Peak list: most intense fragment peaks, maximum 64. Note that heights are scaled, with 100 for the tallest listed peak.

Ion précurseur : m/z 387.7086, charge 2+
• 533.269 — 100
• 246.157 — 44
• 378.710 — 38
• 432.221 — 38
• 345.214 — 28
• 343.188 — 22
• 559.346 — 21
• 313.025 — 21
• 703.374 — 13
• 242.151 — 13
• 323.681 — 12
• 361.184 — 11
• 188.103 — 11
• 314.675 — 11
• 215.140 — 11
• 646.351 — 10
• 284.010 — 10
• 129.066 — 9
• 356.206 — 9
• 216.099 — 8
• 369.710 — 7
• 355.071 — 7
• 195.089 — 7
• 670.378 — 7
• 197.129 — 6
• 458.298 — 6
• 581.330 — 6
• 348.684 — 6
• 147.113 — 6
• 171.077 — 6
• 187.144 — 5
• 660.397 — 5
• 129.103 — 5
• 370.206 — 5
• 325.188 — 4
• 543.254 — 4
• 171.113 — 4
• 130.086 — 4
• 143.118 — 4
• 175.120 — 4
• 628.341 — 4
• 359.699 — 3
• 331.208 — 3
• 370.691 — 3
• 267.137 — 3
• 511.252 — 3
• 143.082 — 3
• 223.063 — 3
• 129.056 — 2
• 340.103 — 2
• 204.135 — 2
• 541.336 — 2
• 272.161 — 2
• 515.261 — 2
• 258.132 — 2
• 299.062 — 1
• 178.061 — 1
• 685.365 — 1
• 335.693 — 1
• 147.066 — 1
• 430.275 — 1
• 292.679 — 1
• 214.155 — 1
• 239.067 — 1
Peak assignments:
ion	m/z
y1 +R	175.120
y2 +A	246.157
y3 +D	361.184
y4 +A	432.221
y5 +T	533.269
y5 2+	267.137
y6 +L	646.351
y6 2+	323.681
y7 +G	703.374
b2 +AG	129.066
b3 +L	242.151
y5-H2O	515.261
y5-H2O 2+	258.132
y6-H2O	628.341
y6-H2O 2+	314.675
y7-H2O	685.365
y7-H2O 2+	343.188
b4-H2O	325.188
b6-H2O	511.252
a3	214.155
int. GL-CO	143.118
int. GL	171.113
int. LT-CO	187.144
int. LT-H2O	197.129
int. LT	215.140
int. GLT	272.161
Peptide: AGLTADAR
Confidence in the match: almost certain
Close rivals: none close
Calculated monoisotopic mass: 773.4032 Da
Intensity explained: 57%
Backbone bonds with an ion: 7 of 7
Measured neutral mass: 773.403 Da
Stretches of unproven order: none

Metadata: Source species: Homo sapiens. Fragmentation was done with HCD.